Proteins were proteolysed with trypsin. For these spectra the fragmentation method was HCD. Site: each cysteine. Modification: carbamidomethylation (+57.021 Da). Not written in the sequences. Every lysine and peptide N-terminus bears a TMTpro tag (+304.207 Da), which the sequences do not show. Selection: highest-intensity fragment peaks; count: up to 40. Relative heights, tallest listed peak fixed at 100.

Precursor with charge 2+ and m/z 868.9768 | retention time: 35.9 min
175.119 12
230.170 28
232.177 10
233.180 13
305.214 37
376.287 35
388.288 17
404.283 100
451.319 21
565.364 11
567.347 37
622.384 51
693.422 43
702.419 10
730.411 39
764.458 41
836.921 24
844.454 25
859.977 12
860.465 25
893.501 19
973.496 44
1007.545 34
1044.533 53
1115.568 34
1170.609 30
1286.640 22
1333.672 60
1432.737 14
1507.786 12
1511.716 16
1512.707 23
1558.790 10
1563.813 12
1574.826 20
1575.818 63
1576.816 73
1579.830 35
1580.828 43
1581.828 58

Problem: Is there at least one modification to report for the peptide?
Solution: Nope.

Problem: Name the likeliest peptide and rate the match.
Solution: VYYNEAAGNK
How sure: very strong
Alternative assignments: nothing close

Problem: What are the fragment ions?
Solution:
tag ion: 305.214
a1: 376.287
b1: 404.283
y1: 451.319
y2: 565.364
b2: 567.347
y3: 622.384
y4: 693.422
a3: 702.419
b3: 730.411
y5: 764.458
b4: 844.454
parent-H2O 2+: 859.977
parent-NH3 2+: 860.465
y6: 893.501
b5: 973.496
y7: 1007.545
b6: 1044.533
b7: 1115.568
y8: 1170.609
b9: 1286.640
y9: 1333.672

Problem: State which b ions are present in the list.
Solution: b1, b2, b3, b4, b5, b6, b7 and b9.

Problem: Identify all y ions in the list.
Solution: y1, y2, y3, y4, y5, y6, y7, y8 and y9.